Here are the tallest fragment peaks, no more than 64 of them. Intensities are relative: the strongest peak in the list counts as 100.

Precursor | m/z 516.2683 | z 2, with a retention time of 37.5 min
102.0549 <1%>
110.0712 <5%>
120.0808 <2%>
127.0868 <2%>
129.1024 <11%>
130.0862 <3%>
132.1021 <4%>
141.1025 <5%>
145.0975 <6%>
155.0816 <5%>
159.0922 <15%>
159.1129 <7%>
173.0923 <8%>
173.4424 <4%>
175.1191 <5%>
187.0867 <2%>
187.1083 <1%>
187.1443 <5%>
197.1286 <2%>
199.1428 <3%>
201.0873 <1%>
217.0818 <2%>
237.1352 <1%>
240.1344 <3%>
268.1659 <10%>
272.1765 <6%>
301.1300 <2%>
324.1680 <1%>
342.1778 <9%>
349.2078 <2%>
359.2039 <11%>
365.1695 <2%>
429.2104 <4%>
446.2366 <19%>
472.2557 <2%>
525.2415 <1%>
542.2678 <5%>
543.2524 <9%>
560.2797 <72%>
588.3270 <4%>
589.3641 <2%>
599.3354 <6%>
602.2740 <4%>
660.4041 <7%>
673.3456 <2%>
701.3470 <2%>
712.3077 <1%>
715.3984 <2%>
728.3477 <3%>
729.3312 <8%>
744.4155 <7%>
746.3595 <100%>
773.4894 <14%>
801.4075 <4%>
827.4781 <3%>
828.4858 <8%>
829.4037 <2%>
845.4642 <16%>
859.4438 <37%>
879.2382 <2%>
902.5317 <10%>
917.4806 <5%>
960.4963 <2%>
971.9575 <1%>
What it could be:
1) ATLWNSPSR | firm
PTMs: none | Chemical formula: C45H70N14O14 | Monoisotopic mass: 1030.5196 Da | Backbone bonds with an ion: 7 of 8 | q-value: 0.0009 | From protein: MAP7 domain-containing protein 1 (MAP7D1, Q3KQU3) | Position in protein: 275-283 | Neutral mass: 1030.522 Da
Assigned peaks: 145.0975 a2, 155.0816 b2-H2O, 159.0922 imm. W, 173.0923 b2, 175.1191 y1, 268.1659 b3-H2O, 301.1300 internal WN, 342.1778 y3-NH3, 359.2039 y3, 365.1695 y6-NH3++, 429.2104 y4-NH3, 446.2366 y4, 472.2557 b4, 542.2678 y5-H2O, 543.2524 y5-NH3, 560.2797 y5, 728.3477 y6-H2O, 729.3312 y6-NH3, 746.3595 y6, 859.4438 y7, 960.4963 y8

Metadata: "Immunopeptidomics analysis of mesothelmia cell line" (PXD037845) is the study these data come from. The sample originates from Homo sapiens. HLA class I immunopeptidome of a patient-derived epithelioid mesothelioma cell line, explored to find candidate tumor antigens (cancer testis antigens, endogenous retrovirus-derived and modified peptides) for vaccines. HLA-I peptides were immunoprecipitated from one cell line and fractionated into 10 pooled RP-HPLC fractions, each analysed by LC-MS/MS. Enzyme field: none; sample not digested. Instrument used: Orbitrap Fusion.